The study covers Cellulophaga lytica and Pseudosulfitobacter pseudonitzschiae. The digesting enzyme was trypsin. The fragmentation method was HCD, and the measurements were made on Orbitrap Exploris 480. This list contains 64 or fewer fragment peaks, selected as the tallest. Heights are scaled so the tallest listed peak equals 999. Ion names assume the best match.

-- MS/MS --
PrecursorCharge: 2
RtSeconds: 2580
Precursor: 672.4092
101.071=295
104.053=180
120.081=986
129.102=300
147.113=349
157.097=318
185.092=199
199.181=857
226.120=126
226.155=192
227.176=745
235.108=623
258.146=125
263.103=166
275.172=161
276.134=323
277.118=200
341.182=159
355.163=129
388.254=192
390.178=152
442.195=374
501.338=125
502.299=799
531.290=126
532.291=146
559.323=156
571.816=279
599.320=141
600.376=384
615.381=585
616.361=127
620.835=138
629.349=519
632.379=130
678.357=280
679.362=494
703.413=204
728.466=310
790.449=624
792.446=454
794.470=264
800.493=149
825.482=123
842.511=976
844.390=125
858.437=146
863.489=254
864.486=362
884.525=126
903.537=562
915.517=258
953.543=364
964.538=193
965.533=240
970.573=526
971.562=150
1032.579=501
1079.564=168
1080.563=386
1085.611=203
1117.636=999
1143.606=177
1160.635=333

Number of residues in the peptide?
12 residues long.

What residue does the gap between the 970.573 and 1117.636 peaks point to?
Between the peaks lies a gap of 147.063, matching phenylalanine (F), for which the residue mass is 147.068.

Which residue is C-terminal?
It is lysine (K).

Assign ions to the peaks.
147.113 -> y1 +K, 615.381 -> y6, 728.466 -> y7 +L, 970.573 -> y9 +QN, 1117.636 -> y10 +F, 559.323 -> y10++, 227.176 -> b2 +IL, 502.299 -> b4 +FQ, 842.511 -> b7 +NLI, 129.102 -> y1-H2O, 953.543 -> y9-NH3, 599.320 -> b5-NH3, 825.482 -> b7-NH3, 199.181 -> a2, 390.178 -> int(FQN), 101.071 -> immonium Q, 120.081 -> immonium F

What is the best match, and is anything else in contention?
ILFQNLIGNAIK 0.99

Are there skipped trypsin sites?
No.

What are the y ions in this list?
y1, y6, y7, y9 and y10.

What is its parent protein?
histidine kinase (Celly_0214, F0RGM4, Cellulophaga lytica), residues 433 to 444.